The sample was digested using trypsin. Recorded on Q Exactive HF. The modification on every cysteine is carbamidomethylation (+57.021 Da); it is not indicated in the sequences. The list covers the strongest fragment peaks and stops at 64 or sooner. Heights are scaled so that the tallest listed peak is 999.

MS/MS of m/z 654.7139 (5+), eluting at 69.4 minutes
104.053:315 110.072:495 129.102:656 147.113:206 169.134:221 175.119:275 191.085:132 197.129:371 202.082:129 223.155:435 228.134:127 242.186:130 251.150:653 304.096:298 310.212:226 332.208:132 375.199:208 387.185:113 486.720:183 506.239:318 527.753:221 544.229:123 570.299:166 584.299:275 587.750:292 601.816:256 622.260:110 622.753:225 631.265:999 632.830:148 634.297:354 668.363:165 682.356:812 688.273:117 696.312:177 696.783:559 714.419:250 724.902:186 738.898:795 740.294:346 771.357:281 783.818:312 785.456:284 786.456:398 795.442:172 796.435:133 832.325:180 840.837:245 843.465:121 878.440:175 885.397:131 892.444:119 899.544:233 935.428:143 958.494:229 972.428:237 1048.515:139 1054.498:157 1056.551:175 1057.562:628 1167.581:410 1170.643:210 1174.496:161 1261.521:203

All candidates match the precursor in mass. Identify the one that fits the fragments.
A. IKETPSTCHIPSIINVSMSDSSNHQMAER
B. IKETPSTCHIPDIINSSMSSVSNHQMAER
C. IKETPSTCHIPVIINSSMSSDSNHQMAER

Answer: C
Matched b and y fragment ions: 21 for A, 14 for B and 25 for C.

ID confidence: 98%
Interpreted peaks: y1 at 175.119; y3 at 375.199; y4 at 506.239; y5 at 634.297; y6 at 771.357; y7 at 885.397; y8 at 972.428; y8++ at 486.720; y9++ at 544.229; y10 at 1174.496; y10++ at 587.750; y11 at 1261.521; y11++ at 631.265; y12++ at 696.783; y13++ at 740.294; y14++ at 783.818; y15++ at 840.837; b2 at 242.186; b9 at 1054.498; b9++ at 527.753; b10 at 1167.581; b10++ at 584.299; b12++ at 682.356; b13++ at 738.898; b14++ at 795.442; y11-H2O++ at 622.260; y11-NH3++ at 622.753; y12-NH3++ at 688.273; y15-NH3++ at 832.325; int PV-CO at 169.134; int PV at 197.129; int NS at 202.082; int HI-CO at 223.155; int IN at 228.134; int HI at 251.150; int IPV at 310.212; int TPST at 387.185; int PSTCHI at 696.312; immonium M at 104.053; immonium H at 110.072